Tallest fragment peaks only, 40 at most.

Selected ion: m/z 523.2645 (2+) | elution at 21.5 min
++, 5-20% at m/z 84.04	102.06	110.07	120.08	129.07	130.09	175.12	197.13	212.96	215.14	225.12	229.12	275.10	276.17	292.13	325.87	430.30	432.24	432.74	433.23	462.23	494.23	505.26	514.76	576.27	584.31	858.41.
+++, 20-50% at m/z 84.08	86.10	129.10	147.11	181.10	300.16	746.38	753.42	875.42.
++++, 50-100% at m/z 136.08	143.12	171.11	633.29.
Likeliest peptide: AVELGNGQ(+0.98)TR - highly likely, 90%; AVELGN(+0.98)GQTR - less likely, 10%
Formula: C42H72N14O17
Calculated mass: 1044.5200 Da
Precursor error: -5.3 ppm
Share of listed intensity explained: 56%
Bonds covered: 7 of 9
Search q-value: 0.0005
Observed mass: 1044.514 Da
Residues the ladder does not order: A1-V2, G7-Q8
Fragment ions, taking the likeliest candidate: [(175.12, "y1"), (276.17, "y2"), (462.23, "y4"), (576.27, "y5"), (633.29, "y6"), (746.38, "y7"), (875.42, "y8"), (171.11, "b2"), (300.16, "b3"), (584.31, "b6"), (143.12, "a2"), (514.76, "precursor-17(2+)"), (84.04, "Imm-E-18"), (86.10, "Imm-L/I"), (102.06, "Imm-E")]

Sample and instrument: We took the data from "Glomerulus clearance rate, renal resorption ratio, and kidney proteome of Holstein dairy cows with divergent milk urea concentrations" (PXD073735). Sample source (organism): Bos taurus. Experimental condition: strain: German Holstein; material: kidney cortex and medulla; medium: total mixed ration, 15% crude protein. Digestion enzyme: trypsin. Instrument used: Q Exactive HF.